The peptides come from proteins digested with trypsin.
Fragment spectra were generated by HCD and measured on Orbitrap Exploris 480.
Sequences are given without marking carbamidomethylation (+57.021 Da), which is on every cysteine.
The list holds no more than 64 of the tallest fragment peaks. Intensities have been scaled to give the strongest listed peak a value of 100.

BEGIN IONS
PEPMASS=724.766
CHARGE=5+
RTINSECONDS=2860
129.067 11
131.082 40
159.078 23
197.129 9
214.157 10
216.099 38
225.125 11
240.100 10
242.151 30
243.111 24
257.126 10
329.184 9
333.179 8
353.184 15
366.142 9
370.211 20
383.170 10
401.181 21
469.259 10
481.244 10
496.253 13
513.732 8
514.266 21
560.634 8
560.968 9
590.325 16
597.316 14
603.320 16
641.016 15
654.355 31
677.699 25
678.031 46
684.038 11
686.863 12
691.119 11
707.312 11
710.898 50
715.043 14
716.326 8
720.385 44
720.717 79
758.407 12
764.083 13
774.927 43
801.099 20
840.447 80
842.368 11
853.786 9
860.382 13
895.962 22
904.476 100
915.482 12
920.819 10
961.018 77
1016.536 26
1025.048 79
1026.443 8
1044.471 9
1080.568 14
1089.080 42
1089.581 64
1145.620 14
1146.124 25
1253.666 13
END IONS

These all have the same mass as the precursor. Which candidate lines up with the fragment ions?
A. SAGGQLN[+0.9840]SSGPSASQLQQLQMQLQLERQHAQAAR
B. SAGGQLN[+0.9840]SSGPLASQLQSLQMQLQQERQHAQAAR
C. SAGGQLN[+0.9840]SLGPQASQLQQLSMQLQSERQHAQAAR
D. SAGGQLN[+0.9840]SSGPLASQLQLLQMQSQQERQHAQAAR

Best fit: A
In terms of matched b and y ions, the counts are 23 for A, 8 for B, 6 for C and 8 for D.

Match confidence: 0.90
Peak annotations:
469.259 → y8(2+)
590.325 → y10(2+)
654.355 → y11(2+)
710.898 → y12(2+)
774.927 → y13(2+)
840.447 → y14(2+)
560.634 → y14(3+)
904.476 → y15(2+)
603.320 → y15(3+)
961.018 → y16(2+)
641.016 → y16(3+)
1025.048 → y17(2+)
1089.080 → y18(2+)
1145.620 → y19(2+)
764.083 → y19(3+)
920.819 → y24(3+)
159.078 → b2
216.099 → b3
401.181 → b5
514.266 → b6
716.326 → b8
860.382 → b10
1044.471 → b12
895.962 → y15-17(2+)
1016.536 → y17-17(2+)
1080.568 → y18-17(2+)
383.170 → b5-18
496.253 → b6-18
842.368 → b10-18
131.082 → a2
129.067 → internal AG
214.157 → internal QL-28
242.151 → internal QL
243.111 → internal GGQ
257.126 → internal QQ
329.184 → internal SQL
370.211 → internal QLQ
560.968 → y14(3+) iso1
1089.581 → y18(2+) iso1
1146.124 → y19(2+) iso1